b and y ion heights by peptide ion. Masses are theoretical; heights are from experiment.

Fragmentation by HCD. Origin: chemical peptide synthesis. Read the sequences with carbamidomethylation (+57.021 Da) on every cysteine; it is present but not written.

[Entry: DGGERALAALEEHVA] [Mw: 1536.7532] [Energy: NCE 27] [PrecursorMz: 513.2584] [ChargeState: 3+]
m/e	abundance %	assignment
173.056	13	b2
189.123	9	y2
293.633	8	b6++
326.182	19	y3
349.179	41	y6++
350.175	29	b7++
384.698	13	y7++
385.693	63	b8++
420.217	6	y8++
421.212	44	b9++
455.225	33	y4
477.754	10	b10++
515.221	3	b5
584.267	100	y5
586.258	32	b6
590.328	7	y11++
675.326	11	b13++
683.360	31	y13++
697.352	76	y6
699.342	44	b7
711.870	22	y14++
724.860	6	b14++
768.389	42	y7
770.379	63	b8
839.426	31	y8
841.416	83	b9
954.500	7	b10

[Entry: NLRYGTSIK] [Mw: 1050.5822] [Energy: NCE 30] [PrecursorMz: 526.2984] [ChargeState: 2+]
m/e	abundance %	assignment
147.113	96	y1
228.134	6	b2
260.197	20	y2
347.229	9	y3
384.235	10	b3
396.704	5	b7++
412.735	1	y7++
448.277	2	y4
469.277	6	y8++
505.298	5	y5
547.299	2	b4
604.320	2	b5
668.361	16	y6
705.368	16	b6
792.400	100	b7
824.462	10	y7
905.484	88	b8

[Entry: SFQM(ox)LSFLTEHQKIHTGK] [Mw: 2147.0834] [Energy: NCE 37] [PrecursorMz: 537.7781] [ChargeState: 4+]
m/e	abundance %	assignment
147.113	81	y1
204.134	54	y2
235.108	69	b2
305.182	90	y3
363.166	23	b3
393.547	12	y10+++
442.241	66	y4
474.772	63	y8++
510.202	37	b4
539.294	15	y9++
589.817	99	y10++
646.359	100	y11++
683.420	41	y6
719.894	48	y12++
763.410	65	y13++
819.952	22	y14++
948.537	16	y8

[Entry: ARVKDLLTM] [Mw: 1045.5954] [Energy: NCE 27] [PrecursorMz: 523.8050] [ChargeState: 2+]
m/e	abundance %	assignment
150.058	18	y1
228.146	4	b2
251.106	94	y2
327.214	2	b3
342.214	10	b6++
364.190	3	y3
398.756	25	b7++
449.279	53	b8++
455.309	7	b4
477.274	3	y4
570.336	25	b5
683.420	23	b6
796.504	100	b7
819.464	2	y7
897.552	7	b8

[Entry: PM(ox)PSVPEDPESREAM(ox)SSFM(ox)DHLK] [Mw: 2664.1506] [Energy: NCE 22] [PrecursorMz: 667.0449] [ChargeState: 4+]
m/e	abundance %	assignment
245.095	42	b2
528.249	47	b5
599.603	100	y15+++
625.301	8	b6
637.945	30	y16+++
659.318	7	y5
713.310	34	y18+++
754.344	13	b7
769.843	5	b14++
785.853	10	y13++
807.695	81	y21+++
840.356	7	b22+++
850.374	7	y14++
869.371	31	b8
898.901	35	y15++
956.414	11	y16++

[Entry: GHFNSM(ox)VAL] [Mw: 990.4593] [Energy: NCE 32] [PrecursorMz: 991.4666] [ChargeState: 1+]
m/e	abundance %	assignment
195.088	98	b2
342.156	100	b3
456.199	56	b4
543.231	42	b5
690.266	49	b6
789.335	68	b7
860.372	36	b8

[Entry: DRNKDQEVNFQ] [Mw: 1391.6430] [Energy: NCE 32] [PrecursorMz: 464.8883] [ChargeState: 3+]
m/e	abundance %	assignment
147.076	100	y1
272.135	9	b2
294.145	16	y2
315.154	7	b5++
379.183	15	b6++
386.178	11	b3
443.704	29	b7++
493.239	21	b8++
514.273	8	b4
550.260	41	b9++
623.794	13	b10++
629.300	19	b5
757.359	11	b6
886.401	17	b7
985.470	6	b8
1099.513	6	b9

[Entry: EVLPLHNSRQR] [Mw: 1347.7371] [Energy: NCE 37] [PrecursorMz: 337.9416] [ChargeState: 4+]
m/e	abundance %	assignment
175.119	35	y1
229.118	1	b2
230.143	1	y3++
266.476	7	y6+++
273.659	3	y4++
303.178	7	y2
304.170	2	y7+++
330.680	16	y5++
336.521	5	y8+++
399.210	100	y6++
455.752	90	y7++
459.279	1	y3
504.278	35	y8++
546.311	3	y4
660.354	12	y5
797.413	3	y6

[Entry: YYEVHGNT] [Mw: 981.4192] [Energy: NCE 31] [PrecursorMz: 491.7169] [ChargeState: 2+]
m/e	abundance %	assignment
120.066	15	y1
234.108	1	y2
327.134	34	b2
346.656	1	b5++
410.185	13	y7++
428.189	94	y4
432.188	1	b7++
456.177	9	b3
527.257	37	y5
555.245	5	b4
656.300	100	y6
692.304	3	b5
749.325	3	b6
819.363	84	y7
863.368	6	b7

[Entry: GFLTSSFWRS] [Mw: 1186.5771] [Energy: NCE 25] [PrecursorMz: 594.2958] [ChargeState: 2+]
m/e	abundance %	assignment
205.097	36	b2
262.151	6	y2
318.181	29	b3
419.229	28	b4
448.230	20	y3
492.251	9	y8++
682.331	52	y5
769.363	87	y6
870.410	100	y7
983.495	36	y8

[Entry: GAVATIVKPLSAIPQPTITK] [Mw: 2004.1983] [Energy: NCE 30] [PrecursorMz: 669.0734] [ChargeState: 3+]
m/e	abundance %	assignment
129.066	2	b2
147.113	6	y1
228.134	19	b3
248.160	4	y2
299.171	8	b4
344.205	1	y6++
361.245	1	y3
392.732	38	y7++
400.219	5	b5
449.274	1	y8++
513.303	5	b6
559.345	42	y5
612.372	5	b7
633.377	3	y12++
697.424	5	y13++
746.958	4	y14++
784.456	100	y7
854.024	8	y16++
889.543	7	y17++
897.540	3	y8
968.578	2	y9
1055.609	2	y10
1108.672	19	b12
1221.757	4	b13
1265.746	11	y12

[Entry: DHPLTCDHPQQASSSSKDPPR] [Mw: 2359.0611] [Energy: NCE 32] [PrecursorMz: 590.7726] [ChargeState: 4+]
m/e	abundance %	assignment
175.119	7	y1
253.093	96	b2
350.146	3	b3
369.224	100	y3
393.709	2	y7++
462.232	8	y13+++
484.251	7	y4
580.289	3	y11++
612.346	2	y5
633.287	8	y17+++
664.622	10	b18+++
665.286	5	b11++
670.981	4	y18+++
692.844	11	y13++
699.378	6	y6
703.332	50	y19+++
724.308	10	b6
761.374	6	y14++
786.410	6	y7
818.887	3	y15++
873.442	4	y8
949.427	11	y17++
960.474	5	y9
976.394	4	b8
1005.969	6	y18++
1031.512	2	y10